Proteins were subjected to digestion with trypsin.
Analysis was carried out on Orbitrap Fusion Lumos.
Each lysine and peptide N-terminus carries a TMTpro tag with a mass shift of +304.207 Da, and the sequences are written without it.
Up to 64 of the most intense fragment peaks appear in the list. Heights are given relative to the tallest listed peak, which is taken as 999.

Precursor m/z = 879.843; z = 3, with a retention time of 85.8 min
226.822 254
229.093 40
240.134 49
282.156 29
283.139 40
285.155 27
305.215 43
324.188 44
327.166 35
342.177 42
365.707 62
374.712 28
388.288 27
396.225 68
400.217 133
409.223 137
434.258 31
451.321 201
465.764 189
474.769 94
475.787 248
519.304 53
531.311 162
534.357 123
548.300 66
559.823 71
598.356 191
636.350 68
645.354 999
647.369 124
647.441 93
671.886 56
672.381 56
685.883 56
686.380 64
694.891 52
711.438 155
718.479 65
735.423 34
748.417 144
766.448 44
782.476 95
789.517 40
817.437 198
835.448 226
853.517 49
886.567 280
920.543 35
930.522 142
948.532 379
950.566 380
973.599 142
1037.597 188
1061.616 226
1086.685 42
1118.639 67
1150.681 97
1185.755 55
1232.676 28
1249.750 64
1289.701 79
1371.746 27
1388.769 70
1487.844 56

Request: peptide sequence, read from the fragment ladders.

Precursor m/z 879.843, charge 3+, neutral mass 2636.507 Da.

Start at 19.018 (water plus a proton) and follow the y series from the C-terminus:
y1 451.321: +432.303 = K(+304.21)
y2 598.356: +147.035 = M(+15.99)
y3 711.438: +113.082 = L/I
y4 782.476: +71.038 = A
y5 853.517: +71.041 = A
y6 950.566: +97.049 = P
y7 1037.597: +87.031 = S
y8 1150.681: +113.084 = L/I
y9 1249.750: +99.069 = V
From the last y ion to the whole peptide (MH+): 1387.76 = a gap (residues unknown)

Here is the b series, read from the N-terminus and starting from a proton (1.007):
b1 434.258: +433.251 = E with the terminal +304.21
b2 548.300: +114.042 = N
b3 647.369: +99.069 = V
b4 748.417: +101.048 = T
b5 835.448: +87.031 = S
b6 948.532: +113.084 = L/I
b7 1061.616: +113.084 = L/I
b8 1118.639: +57.023 = G
b9 1232.676: +114.037 = N
b10 1289.701: +57.025 = G
b11 1388.769: +99.068 = V
b12 1487.844: +99.075 = V

This spectrum was matched to ENVTSIIGNGVVLSPAALM(ox)K, which has a computed mass of 2636.507 Da. The mass differences alone cannot distinguish L from I.

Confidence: 0.99
Explained peaks: 229.093 is internal-GNG; 240.134 is internal-PAA; 285.155 is internal-IGN; 305.215 is intact tag; 327.166 is internal-SPAA; 342.177 is internal-IGNG; 434.258 is b1; 451.321 is y1; 475.787 is y6++; 519.304 is y7++; 534.357 is y2-CH4SO; 548.300 is b2; 598.356 is y2; 647.369 is b3; 647.441 is y3-CH4SO; 711.438 is y3; 718.479 is y4-CH4SO; 735.423 is y19+++; 748.417 is b4; 782.476 is y4; 789.517 is y5-CH4SO; 817.437 is b5-H2O; 835.448 is b5; 853.517 is y5; 886.567 is y6-CH4SO; 920.543 is a6; 930.522 is b6-H2O; 948.532 is b6; 950.566 is y6; 973.599 is y7-CH4SO; 1037.597 is y7; 1061.616 is b7; 1086.685 is y8-CH4SO; 1118.639 is b8; 1150.681 is y8; 1185.755 is y9-CH4SO; 1232.676 is b9; 1249.750 is y9; 1289.701 is b10; 1371.746 is b11-NH3; 1388.769 is b11; 1487.844 is b12